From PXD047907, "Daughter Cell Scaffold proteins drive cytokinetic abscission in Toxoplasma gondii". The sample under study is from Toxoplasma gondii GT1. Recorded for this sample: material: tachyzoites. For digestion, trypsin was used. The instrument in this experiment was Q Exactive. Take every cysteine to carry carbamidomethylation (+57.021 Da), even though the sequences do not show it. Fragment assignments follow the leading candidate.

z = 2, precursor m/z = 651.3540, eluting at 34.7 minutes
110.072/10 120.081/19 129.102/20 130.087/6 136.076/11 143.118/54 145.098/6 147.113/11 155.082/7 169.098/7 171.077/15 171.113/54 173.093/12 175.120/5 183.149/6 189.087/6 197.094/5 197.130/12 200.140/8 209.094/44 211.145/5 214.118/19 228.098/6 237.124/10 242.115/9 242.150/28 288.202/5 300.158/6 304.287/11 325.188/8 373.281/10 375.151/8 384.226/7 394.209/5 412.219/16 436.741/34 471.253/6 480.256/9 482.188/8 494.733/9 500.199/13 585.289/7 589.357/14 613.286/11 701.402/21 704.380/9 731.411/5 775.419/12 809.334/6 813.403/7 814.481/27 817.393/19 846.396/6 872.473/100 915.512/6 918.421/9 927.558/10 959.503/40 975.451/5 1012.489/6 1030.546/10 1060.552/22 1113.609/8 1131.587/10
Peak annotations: 147.113 (y1 +K), 373.281 (y3 +LL), 589.357 (y5 +TD), 704.380 (y6 +D), 775.419 (y7 +A), 872.473 (y8 +P), 436.741 (y8(2+)), 959.503 (y9 +S), 480.256 (y9(2+)), 1060.552 (y10 +T), 1131.587 (y11 +A), 171.113 (b2 +GL), 242.150 (b3 +A), 129.102 (y1-H2O), 130.087 (y1-NH3), 471.253 (y9-H2O(2+)), 325.188 (b4-H2O), 412.219 (b5-H2O), 143.118 (a2), 145.098 (internal AT-CO), 155.082 (internal AT-H2O), 169.098 (internal PA), 171.077 (internal TS-H2O), 173.093 (internal AT), 189.087 (internal TS), 500.199 (internal PADTD), 613.286 (internal PADTDL)
Candidate sequences:
#1 GLATSPADTDLLK (very strong)
Modifications: none; Molecular formula: C56H96N14O21; Theoretical neutral mass: 1300.6874 Da; Explained intensity: 58%; Cleavages seen: 9 of 12; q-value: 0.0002; Source protein: Tetratricopeptide repeat-containing protein (TGGT1_294898, S7VXI5); Observed mass: 1300.693 Da; Order not fixed by the main ion series: G1-L2, T9-D10